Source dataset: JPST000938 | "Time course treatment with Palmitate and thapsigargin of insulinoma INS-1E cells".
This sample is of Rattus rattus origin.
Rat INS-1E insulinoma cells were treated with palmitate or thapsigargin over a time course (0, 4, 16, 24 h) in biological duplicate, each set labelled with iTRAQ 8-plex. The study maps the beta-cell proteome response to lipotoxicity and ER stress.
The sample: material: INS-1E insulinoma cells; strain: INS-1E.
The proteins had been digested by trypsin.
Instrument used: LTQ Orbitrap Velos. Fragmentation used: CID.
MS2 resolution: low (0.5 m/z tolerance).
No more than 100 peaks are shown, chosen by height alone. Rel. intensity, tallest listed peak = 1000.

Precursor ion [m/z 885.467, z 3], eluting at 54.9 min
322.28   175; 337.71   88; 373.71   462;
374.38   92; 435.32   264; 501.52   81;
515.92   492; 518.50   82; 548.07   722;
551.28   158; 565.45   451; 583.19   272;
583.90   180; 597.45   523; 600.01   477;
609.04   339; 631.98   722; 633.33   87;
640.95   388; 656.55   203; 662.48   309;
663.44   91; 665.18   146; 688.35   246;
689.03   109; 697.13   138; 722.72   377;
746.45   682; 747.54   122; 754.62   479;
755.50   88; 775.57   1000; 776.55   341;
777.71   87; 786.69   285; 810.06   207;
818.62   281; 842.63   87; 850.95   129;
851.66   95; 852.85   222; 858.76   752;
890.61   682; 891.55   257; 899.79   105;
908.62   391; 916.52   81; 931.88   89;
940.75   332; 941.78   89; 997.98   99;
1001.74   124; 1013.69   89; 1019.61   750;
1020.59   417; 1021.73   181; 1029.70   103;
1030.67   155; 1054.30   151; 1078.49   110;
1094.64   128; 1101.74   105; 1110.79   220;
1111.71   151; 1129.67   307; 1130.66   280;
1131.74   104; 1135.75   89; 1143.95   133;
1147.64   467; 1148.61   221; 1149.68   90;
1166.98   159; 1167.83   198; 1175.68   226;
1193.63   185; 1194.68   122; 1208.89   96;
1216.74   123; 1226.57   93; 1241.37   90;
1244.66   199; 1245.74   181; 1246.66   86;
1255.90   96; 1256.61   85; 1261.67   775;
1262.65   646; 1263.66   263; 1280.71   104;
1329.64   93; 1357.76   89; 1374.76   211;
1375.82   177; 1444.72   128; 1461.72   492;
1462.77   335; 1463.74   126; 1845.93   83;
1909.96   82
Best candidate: [iTRAQ8plex]-GRLDSM[Oxidation]NVSLNQEDLNLLFR
Estimated confidence: 0.99
PTMs: an iTRAQ 8-plex tag on the N-terminus and oxidation on M6
Cleavages seen: 14 of 19
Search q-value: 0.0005
Protein: Vacuolar protein sorting 13 homolog C (Vps13c, A0A8I5ZMR7)
Observed mass: 2653.379 Da
Order taken from the database: G1-R2, L3-D4, S5-N7, F19-R20
What each peak is: y2 = 322.28, b4++ = 373.71, y3 = 435.32, b2 = 518.50, b7++ or y4 = 548.07, b8++ = 597.45, b9++ = 640.95, y5 = 662.48, y5 M+1 = 663.44, y11++ or b10-H2O++ = 688.35, b4 = 746.45, b4 M+1 = 747.54, b11++ = 754.62, y6 = 775.57, y6 M+1 = 776.55, b12++ = 818.62, y7 = 890.61, y7 M+1 = 891.55, b14++ = 940.75, y8 = 1019.61, y8 M+1 = 1020.59, b16++ = 1054.30, b7 = 1094.64, b17-H2O++ = 1101.74, b17++ = 1110.79, y9 = 1147.64, y9 M+1 = 1148.61, b18++ = 1166.98, b8-H2O = 1175.68, b8 = 1193.63, b8 M+1 = 1194.68, y10 = 1261.67, y10 M+1 = 1262.65, b9 = 1280.71, y11 = 1374.76, y11 M+1 = 1375.82, y12 = 1461.72, y12 M+1 = 1462.77